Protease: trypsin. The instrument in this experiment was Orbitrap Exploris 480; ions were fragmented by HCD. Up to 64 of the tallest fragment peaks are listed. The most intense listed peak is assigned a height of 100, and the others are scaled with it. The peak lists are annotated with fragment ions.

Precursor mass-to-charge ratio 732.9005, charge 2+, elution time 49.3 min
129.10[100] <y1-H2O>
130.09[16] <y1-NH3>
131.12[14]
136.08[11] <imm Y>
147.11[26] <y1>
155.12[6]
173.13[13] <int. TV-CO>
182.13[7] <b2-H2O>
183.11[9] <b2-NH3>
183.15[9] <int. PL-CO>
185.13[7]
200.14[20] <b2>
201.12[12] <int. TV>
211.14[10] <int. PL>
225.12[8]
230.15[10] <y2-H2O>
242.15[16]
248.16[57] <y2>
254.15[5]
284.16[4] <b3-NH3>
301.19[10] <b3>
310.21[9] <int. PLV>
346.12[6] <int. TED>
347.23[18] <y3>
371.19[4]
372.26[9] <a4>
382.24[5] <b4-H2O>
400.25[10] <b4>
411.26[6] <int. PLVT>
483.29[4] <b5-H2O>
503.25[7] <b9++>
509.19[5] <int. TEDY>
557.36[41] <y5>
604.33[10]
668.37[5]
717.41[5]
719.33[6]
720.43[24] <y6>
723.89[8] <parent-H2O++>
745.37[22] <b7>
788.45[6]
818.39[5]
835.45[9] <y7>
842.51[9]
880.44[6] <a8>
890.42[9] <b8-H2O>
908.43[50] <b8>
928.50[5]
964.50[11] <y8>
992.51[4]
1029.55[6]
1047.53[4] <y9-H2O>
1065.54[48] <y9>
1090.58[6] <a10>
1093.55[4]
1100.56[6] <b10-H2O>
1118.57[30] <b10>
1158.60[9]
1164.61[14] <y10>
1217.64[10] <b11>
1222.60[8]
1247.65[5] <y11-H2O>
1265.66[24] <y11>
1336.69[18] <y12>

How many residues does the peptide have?
Length: 13 residues.

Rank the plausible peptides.
KATVTEDYPLVTK
Confidence in the match: almost certain, 99%

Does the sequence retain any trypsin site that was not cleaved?
Cleavage was missed after K1, for a total of 1.

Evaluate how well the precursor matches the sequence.
Calculated m/z 732.9009 implies an error of -0.5 ppm.

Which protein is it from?
Uncharacterized protein (AXG93_2381s1380, A0A176VQ56), residues 4224 to 4236.